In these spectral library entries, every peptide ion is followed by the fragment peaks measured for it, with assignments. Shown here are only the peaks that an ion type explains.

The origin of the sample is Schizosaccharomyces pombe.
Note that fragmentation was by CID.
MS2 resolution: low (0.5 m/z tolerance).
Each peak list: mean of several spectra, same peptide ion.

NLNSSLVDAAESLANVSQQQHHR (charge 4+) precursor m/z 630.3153
1) 200.10 = 7 <a(2)>
2) 228.10 = 8 <b(2)>
3) 460.80 = 9 <y(7)(2+)>
4) 567.50 = 11 <y(9)(2+)>
5) 577.30 = 12 <y(4)>
6) 601.40 = 10 <b(12)(2+) or a(6)>
7) 602.90 = 49 <y(10)(2+)>
8) 612.20 = 23 <b(6)-NH3>
9) 613.20 = 12 <b(6)-NH3+i>
10) 659.50 = 18 <y(11)(2+)>
11) 703.00 = 28 <y(12)(2+)>
12) 764.60 = 100 <y(21)(3+)>
13) 767.60 = 50 <y(13)(2+)>
14) 803.00 = 20 <y(14)(2+)>
15) 838.80 = 12 <y(15)(2+)>
16) 896.20 = 30 <y(16)(2+)>
17) 945.70 = 19 <y(17)(2+)>
18) 1001.90 = 9 <y(18)(2+)>
19) 1045.80 = 14 <y(19)(2+)>
Chance of being right: 99%

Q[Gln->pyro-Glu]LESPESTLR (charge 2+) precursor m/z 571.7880
1) 197.20 = 2 <a(2)>
2) 225.10 = 3 <b(2)>
3) 288.30 = 6 <y(2)>
4) 351.80 = 3 <y(6)(2+)>
5) 354.30 = 6 <b(3)>
6) 389.30 = 8 <y(3)>
7) 395.40 = 4 <y(7)(2+)>
8) 413.20 = 5 <a(4)>
9) 423.10 = 7 <b(4)-H2O>
10) 441.20 = 32 <b(4)>
11) 476.30 = 10 <y(4)>
12) 562.80 = 64 <parent-H2O(2+)>
13) 667.40 = 7 <b(6)>
14) 684.40 = 3 <y(6)-H2O>
15) 702.30 = 100 <y(6)>
16) 789.50 = 21 <y(7)>
17) 837.30 = 4 <b(8)-H2O>
18) 950.50 = 5 <b(9)-H2O>
19) 968.40 = 5 <b(9)>
Chance of being right: 99%

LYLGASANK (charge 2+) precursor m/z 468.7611
1) 136.20 = 2 <Y immonium>
2) 249.20 = 25 <a(2)>
3) 277.10 = 33 <b(2)>
4) 390.20 = 8 <b(3)>
5) 402.30 = 4 <y(4)-NH3>
6) 447.30 = 5 <b(4)>
7) 459.50 = 69 <parent-H2O(2+)>
8) 518.30 = 7 <b(5)>
9) 547.30 = 35 <y(6)>
10) 548.40 = 3 <y(6)+i>
11) 660.40 = 100 <y(7)>
12) 661.60 = 10 <y(7)+i>
Chance of being right: 99%

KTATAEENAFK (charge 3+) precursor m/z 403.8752
1) 294.20 = 33 <y(2)>
2) 301.70 = 41 <b(6)(2+)>
3) 304.60 = 24 <y(5)(2+)>
4) 365.30 = 48 <y(3)>
5) 366.20 = 65 <b(7)(2+)>
6) 369.20 = 73 <y(6)(2+)>
7) 423.70 = 46 <b(8)(2+)>
8) 455.40 = 46 <y(8)(2+)>
9) 459.00 = 30 <b(9)(2+)>
10) 473.20 = 83 <b(5)>
11) 479.20 = 81 <y(4)>
12) 480.20 = 24 <y(4)+i>
13) 532.50 = 38 <b(10)(2+)>
14) 602.30 = 40 <b(6)>
15) 608.30 = 100 <y(5)>
Chance of being right: 99%

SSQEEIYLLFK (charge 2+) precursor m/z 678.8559
1) 294.20 = 19 <y(2)>
2) 407.20 = 29 <y(3)>
3) 408.40 = 10 <y(3)+i>
4) 432.40 = 34 <b(4)>
5) 520.40 = 24 <y(4)>
6) 533.30 = 6 <a(5)>
7) 561.30 = 8 <b(5)>
8) 591.80 = 56 <y(9)(2+)>
9) 670.10 = 100 <parent-H2O(2+)>
10) 683.30 = 19 <y(5)>
11) 796.40 = 26 <y(6)>
12) 837.20 = 13 <b(7)>
13) 838.10 = 6 <b(7)+i>
14) 925.40 = 42 <y(7)>
15) 926.50 = 10 <y(7)+i>
16) 950.40 = 27 <b(8)>
17) 1054.70 = 21 <y(8)>
18) 1055.50 = 9 <y(8)+i>
19) 1063.60 = 90 <b(9)>
20) 1064.70 = 18 <b(9)+i>
21) 1210.60 = 38 <b(10)>
Chance of being right: 99%

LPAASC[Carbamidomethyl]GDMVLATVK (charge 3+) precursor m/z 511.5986
1) 266.20 = 6 <y(5)(2+)>
2) 353.20 = 60 <b(4)>
3) 381.10 = 100 <y(7)(2+)>
4) 418.20 = 18 <y(4)>
5) 440.10 = 7 <b(5)>
6) 452.00 = 18 <b(9)(2+)>
7) 501.60 = 65 <b(10)(2+)>
8) 531.30 = 72 <y(5)>
9) 558.10 = 19 <b(11)(2+)>
10) 593.60 = 13 <b(12)(2+)>
11) 630.30 = 22 <y(6)>
12) 644.20 = 7 <b(13)(2+)>
13) 684.70 = 8 <b(14)-H2O(2+)>
14) 761.40 = 8 <y(7)>
15) 772.20 = 22 <b(8)>
16) 903.20 = 59 <b(9)>
17) 1002.20 = 19 <b(10)>
Chance of being right: 99%